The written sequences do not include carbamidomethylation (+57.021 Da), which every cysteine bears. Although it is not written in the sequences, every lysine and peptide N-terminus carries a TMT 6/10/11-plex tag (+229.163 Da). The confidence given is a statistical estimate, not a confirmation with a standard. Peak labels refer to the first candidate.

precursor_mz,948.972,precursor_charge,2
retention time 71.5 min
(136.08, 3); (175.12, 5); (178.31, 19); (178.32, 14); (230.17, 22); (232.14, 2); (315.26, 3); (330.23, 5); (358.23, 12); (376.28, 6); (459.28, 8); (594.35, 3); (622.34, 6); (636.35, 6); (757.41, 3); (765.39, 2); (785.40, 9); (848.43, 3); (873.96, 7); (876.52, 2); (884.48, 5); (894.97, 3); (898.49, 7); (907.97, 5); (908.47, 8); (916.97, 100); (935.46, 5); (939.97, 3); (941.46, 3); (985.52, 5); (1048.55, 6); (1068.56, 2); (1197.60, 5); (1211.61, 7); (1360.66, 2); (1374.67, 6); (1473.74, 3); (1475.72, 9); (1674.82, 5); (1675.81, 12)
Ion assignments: 136.08 is immonium Y, 175.12 is y1, 230.17 is whole tag, 232.14 is y2, 330.23 is a1, 358.23 is b1, 459.28 is b2, 594.35 is a3, 622.34 is b3, 636.35 is y5, 757.41 is a4, 765.39 is y6, 785.40 is b4, 848.43 is y7-CH4SO, 898.49 is b5, 916.97 is p-CH4SO++, 935.46 is y8-CH4SO, 939.97 is p-H2O++, 985.52 is b6, 1048.55 is y9-CH4SO, 1068.56 is b7-CH4SO, 1197.60 is b8-CH4SO, 1211.61 is y10-CH4SO, 1360.66 is b9-CH4SO, 1374.67 is y11-CH4SO, 1473.74 is b10-CH4SO, 1475.72 is y12-CH4SO
Candidate peptides:
1) QTYYLSM(ox)EYLQGR - 99%
Modifications: oxidation on M7
Formula: C82[13C]4H130N19[15N]O26S
Theoretical neutral mass: 1895.9290 Da
Explained intensity: 73%
Cleavages seen: 10 of 12
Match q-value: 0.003
Order not fixed by the main ion series: Y9-Q11

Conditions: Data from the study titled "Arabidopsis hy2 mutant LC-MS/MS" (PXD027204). The sample analysed here came from Arabidopsis thaliana. Sample details: strain: Col-4; material: seedlings; genotype: wild type; medium: half-strength Murashige and Skoog, 1% sucrose, agar; fraction: 5. Digested with trypsin. Peptides were fragmented with HCD and the spectra were recorded on Orbitrap Fusion Lumos.